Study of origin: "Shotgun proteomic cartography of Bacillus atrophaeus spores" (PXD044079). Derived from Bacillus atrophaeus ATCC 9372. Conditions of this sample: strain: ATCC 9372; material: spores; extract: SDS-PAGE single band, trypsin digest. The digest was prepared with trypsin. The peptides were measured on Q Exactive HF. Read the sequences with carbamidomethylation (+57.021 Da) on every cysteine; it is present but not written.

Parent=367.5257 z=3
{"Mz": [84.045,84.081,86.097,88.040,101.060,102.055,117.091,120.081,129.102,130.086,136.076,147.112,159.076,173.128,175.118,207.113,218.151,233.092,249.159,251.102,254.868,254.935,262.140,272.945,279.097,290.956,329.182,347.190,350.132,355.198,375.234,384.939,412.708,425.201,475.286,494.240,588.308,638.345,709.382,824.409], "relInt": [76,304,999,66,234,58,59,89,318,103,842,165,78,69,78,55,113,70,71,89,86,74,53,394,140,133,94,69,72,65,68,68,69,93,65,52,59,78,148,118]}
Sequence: LYDAYKEAK - firm, 99%
Molecular formula: C51H77N11O16
Monoisotopic mass: 1099.5550 Da
Explained intensity: 70%
Backbone bonds with an ion: 8 of 8
Organism: Bacillus atrophaeus
Precursor neutral mass: 1099.555 Da
Order taken from the database: none
Peak assignments: 84.05 is imm(E-H2O), 84.08 is imm(K-NH3), 86.10 is imm(L/I), 88.04 is imm(D), 102.06 is imm(E), 129.10 is y1-H2O, 130.09 is y1-NH3, 136.08 is imm(Y), 147.11 is y1, 218.15 is y2, 249.16 is a2, 251.10 is int YD-CO, 279.10 is int YD, 329.18 is y3-H2O, 347.19 is y3, 350.13 is int YDA, 355.20 is y6²⁺, 412.71 is y7²⁺, 475.29 is y4, 494.24 is y8²⁺, 638.35 is y5, 709.38 is y6, 824.41 is y7